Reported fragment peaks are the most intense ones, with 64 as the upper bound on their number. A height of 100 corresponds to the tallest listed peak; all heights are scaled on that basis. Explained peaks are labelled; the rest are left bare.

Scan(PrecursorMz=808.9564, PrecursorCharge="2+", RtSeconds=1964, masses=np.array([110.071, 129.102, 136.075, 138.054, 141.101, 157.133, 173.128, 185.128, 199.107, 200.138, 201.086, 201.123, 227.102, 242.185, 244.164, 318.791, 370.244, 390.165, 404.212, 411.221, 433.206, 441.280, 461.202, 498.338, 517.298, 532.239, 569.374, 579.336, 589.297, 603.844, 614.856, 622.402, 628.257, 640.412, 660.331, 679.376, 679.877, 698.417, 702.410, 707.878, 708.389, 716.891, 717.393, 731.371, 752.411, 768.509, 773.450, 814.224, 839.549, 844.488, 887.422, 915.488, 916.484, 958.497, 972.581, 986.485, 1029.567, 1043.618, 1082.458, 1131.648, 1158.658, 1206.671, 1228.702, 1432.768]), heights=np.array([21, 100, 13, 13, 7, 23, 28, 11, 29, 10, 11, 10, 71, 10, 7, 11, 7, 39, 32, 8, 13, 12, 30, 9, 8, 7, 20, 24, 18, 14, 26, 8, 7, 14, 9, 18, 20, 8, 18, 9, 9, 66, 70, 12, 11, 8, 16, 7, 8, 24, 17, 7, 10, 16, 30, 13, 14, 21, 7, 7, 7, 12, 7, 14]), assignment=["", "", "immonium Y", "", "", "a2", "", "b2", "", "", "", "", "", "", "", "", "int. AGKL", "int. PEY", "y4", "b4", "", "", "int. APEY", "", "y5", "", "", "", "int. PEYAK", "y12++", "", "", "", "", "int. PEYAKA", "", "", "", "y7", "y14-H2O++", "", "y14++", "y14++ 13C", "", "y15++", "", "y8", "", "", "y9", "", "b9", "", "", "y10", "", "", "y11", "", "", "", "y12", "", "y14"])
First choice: LAPEYAKAAGKLKAEG - very strong
PTMs: none | Elemental formula: C73H121N19O22 | Precursor mass error: +3.0 ppm | Cleavages seen: 10 of 15 | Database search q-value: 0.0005 | Protein: Protein disulfide-isomerase (P4HB, P07237) | Protein's organism: Homo sapiens | Stretches of unproven order: P3-E4, G10-K11, K13-G16

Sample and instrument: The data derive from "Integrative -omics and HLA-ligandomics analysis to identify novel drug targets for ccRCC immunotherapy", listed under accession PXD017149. Sample from Homo sapiens. Conditions of this sample: material: tumor tissue; clinical group: clear cell renal cell carcinoma; extract: HLA class II peptides (Tü39 and L243 immunoprecipitation). Protease treatment was omitted before the peptides were measured. Fragmentation: HCD; instrument: LTQ Orbitrap.